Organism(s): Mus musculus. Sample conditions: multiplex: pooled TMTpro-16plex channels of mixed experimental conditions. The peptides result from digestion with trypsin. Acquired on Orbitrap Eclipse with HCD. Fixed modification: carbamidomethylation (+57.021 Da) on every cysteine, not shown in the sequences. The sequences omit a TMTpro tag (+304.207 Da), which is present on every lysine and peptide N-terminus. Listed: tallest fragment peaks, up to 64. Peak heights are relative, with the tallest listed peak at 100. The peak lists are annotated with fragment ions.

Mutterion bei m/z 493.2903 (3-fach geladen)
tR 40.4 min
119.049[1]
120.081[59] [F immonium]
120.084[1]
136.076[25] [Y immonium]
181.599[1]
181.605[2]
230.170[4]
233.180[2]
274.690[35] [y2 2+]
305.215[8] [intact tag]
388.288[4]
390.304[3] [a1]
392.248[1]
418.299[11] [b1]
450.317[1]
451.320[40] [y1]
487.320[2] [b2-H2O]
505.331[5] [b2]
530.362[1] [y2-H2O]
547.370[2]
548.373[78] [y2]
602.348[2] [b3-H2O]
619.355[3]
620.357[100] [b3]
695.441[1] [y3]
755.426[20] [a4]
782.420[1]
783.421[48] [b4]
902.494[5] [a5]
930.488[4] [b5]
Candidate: LSDYFPK [99%]
Modified residues: only the fixed ones | Elemental formula: C58[13C]14H110N10[15N]4O18 | Matched intensity: 95% | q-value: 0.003 | From protein: Cytochrome c1, heme protein, mitochondrial (Cyc1, Q9D0M3) | Protein's organism: Mus musculus | Order taken from the database: none